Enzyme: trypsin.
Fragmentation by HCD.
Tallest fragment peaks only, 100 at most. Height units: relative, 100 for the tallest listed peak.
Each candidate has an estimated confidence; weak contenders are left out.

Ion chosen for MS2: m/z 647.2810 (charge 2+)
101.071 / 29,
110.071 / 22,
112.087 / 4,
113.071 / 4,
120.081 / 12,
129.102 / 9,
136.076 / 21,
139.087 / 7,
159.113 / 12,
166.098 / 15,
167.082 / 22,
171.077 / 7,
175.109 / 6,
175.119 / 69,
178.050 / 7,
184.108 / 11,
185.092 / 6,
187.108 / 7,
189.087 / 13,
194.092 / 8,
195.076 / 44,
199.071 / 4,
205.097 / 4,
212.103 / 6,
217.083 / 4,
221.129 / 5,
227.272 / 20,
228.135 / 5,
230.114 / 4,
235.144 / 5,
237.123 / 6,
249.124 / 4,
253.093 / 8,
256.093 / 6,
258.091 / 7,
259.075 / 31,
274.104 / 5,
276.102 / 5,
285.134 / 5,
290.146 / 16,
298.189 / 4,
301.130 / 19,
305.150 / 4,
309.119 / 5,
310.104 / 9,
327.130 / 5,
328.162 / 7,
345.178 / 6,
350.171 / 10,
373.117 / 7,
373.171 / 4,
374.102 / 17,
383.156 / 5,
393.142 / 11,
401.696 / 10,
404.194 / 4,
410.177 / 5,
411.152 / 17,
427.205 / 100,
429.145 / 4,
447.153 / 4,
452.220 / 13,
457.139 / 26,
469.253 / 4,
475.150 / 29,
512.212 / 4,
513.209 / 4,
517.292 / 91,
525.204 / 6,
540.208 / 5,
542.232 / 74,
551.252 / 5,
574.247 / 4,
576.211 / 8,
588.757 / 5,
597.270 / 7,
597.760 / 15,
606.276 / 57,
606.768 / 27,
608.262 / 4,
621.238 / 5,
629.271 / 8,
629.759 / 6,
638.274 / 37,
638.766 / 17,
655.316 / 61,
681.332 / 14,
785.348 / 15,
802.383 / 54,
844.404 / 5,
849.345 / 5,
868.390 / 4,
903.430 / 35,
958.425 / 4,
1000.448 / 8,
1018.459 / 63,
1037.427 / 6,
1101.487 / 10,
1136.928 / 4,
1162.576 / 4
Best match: QM[Oxidation]DTFIDHDR
Est. probability: 99%
PTMs: oxidation on M2
Monoisotopic mass: 1292.5456 Da
Precursor error: +1.5 ppm
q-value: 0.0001
Observed mass: 1292.547 Da
Order not fixed by the main ion series: Q1-M2
Fragment ions:
  101.071 a1
  110.071 imm. H
  112.087 imm. R-NH3
  120.081 imm. F
  175.119 y1
  189.087 DT-CO internal
  199.071 DT-H2O internal
  212.103 b2-CH4SO
  217.083 DT internal
  221.129 TF-CO internal
  249.124 TF internal
  253.093 DH internal
  258.091 b2-H2O
  259.075 b2-NH3
  276.102 b2
  290.146 y2
  327.130 b3-CH4SO
  328.162 y5²⁺
  373.117 b3-H2O
  374.102 b3-NH3
  401.696 y6²⁺
  410.177 y3-NH3
  427.205 y3
  452.220 y7²⁺
  475.150 b4-NH3
  525.204 y4-NH3
  542.232 y4
  574.247 y9-H2O²⁺
  621.238 b5-H2O
  638.274 precursor-H2O²⁺
  638.766 precursor-NH3²⁺
  655.316 y5
  802.383 y6
  849.345 b7-H2O
  903.430 y7
  1000.448 y8-H2O
  1018.459 y8